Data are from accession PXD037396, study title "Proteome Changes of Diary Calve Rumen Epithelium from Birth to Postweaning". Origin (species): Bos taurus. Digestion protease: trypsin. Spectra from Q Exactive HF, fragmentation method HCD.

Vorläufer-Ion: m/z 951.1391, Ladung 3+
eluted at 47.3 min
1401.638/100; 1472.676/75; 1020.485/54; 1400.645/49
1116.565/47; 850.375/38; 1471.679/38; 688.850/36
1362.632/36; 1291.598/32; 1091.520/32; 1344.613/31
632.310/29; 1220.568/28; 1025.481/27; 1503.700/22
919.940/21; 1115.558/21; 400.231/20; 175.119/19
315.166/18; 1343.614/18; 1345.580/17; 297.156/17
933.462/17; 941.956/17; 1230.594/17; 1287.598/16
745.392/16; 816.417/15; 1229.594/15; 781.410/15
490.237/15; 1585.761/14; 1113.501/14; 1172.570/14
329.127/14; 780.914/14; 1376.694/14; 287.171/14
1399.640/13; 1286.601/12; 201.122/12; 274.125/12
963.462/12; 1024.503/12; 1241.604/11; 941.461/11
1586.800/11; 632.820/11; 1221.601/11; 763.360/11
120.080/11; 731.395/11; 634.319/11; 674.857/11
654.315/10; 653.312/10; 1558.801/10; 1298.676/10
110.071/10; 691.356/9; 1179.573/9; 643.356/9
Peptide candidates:
* VNKHPDPTTLC(+57.02)LIAAEAGLSEEETQK (confidence 0.90)
Calculated monoisotopic mass: 2850.4069 Da
Cleavages seen: 10 of 25
Protein: Homeodomain-only protein (HOPX, Q8MJD5)
Order taken from the database: V1-D6, P7-C11, S20-K26
Matched peaks: 110.07 [imm. H], 632.31 [b11(2+)], 688.85 [b12(2+)], 691.36 [b6], 745.39 [b13(2+)], 780.91 [b14(2+)], 781.41 [b14(2+) iso1], 850.38 [y7], 963.46 [y8], 1020.49 [y9], 1091.52 [y10], 1220.57 [y11], 1229.59 [b23-H2O(2+)], 1291.60 [y12], 1344.61 [y13-H2O], 1362.63 [y13], 1376.69 [b12]